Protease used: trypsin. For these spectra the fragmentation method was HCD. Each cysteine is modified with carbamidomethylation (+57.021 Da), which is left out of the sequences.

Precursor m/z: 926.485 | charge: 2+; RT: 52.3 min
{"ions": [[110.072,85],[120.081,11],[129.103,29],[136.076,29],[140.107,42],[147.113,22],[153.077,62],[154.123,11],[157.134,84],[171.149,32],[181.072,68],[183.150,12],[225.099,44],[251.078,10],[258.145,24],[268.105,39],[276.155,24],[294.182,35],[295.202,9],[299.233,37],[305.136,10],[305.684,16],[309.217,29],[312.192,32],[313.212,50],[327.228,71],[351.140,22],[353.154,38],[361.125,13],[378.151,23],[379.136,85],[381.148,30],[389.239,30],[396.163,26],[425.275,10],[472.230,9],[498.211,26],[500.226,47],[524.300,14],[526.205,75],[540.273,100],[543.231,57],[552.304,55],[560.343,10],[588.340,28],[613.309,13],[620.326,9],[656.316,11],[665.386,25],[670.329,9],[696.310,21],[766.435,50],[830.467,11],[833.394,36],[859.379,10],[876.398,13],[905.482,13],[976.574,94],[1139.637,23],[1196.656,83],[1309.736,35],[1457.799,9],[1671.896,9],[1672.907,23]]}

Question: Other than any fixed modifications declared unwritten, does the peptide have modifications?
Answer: Yes; carbamylation on the N-terminus.

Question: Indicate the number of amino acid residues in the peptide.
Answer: Residues: 15.

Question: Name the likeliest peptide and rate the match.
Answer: (carb)-HSQFIGYPITLYLEK - 0.85

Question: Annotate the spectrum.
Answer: imm H 110.072, imm F 120.081, y1-H2O 129.103, imm Y 136.076, y1 147.113, a1 153.077, b1 181.072, y2-H2O 258.145, b2 268.105, y2 276.155, internal-PIT-H2O 294.182, internal-PIT 312.192, b3-H2O 378.151, b3-NH3 379.136, y3 389.239, b3 396.163, internal-PITL 425.275, b4-NH3 526.205, b4 543.231, y4 552.304, internal-PITLY 588.340, b5 656.316, y5 665.386, b6-NH3 696.310, y6 766.435, b7-NH3 859.379, b7 876.398, y8 976.574, y9 1139.637, y10 1196.656, y11 1309.736, y14 1671.896

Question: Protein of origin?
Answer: Heat shock protein HSP 90-beta (Hsp90ab1, P11499), residues 205 to 219.

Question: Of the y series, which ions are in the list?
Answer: y1, y2, y3, y4, y5, y6, y8, y9, y10, y11 and y14.